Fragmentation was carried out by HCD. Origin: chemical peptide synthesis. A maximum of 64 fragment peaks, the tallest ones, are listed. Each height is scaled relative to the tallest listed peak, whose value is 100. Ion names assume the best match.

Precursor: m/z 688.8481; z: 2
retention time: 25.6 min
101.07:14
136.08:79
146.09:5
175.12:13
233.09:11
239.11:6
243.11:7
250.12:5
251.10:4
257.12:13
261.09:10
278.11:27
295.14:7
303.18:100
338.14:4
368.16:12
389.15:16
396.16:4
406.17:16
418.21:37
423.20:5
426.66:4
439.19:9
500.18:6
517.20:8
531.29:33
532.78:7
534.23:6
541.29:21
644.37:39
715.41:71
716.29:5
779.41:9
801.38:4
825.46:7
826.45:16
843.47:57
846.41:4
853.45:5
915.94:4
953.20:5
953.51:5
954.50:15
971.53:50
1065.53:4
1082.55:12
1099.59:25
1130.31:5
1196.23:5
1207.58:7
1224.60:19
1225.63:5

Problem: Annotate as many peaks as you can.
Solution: y2 = 303.18 | imm Y = 136.08 | y6 = 715.41 | y7 = 843.47 | y8 = 971.53 | y5 = 644.37 | y3 = 418.21 | y4 = 531.29 | b2 = 278.11 | y9 = 1099.59 | y9-H2O 2+ = 541.29 | y7-NH3 = 826.45 | b3-NH3 = 389.15 | b3 = 406.17 | y8-NH3 = 954.50 | imm Q = 101.07 | y1 = 175.12 | internal QQ = 257.12 | y9-NH3 = 1082.55 | b2-NH3 = 261.09 | b4-NH3 = 517.20 | y7-H2O = 825.46 | internal NQ = 243.11 | b4 = 534.23 | y8-H2O = 953.51 | b6-NH3 = 716.29 | a2 = 250.12 | b7 = 846.41

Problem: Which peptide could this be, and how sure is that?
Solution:
1. YNQQQALIDQR [99%]

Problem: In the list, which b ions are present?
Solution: b2, b3, b4 and b7.

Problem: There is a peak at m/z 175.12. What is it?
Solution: The ion y1 accounts for m/z 175.12: the last residue (R), charge 1+.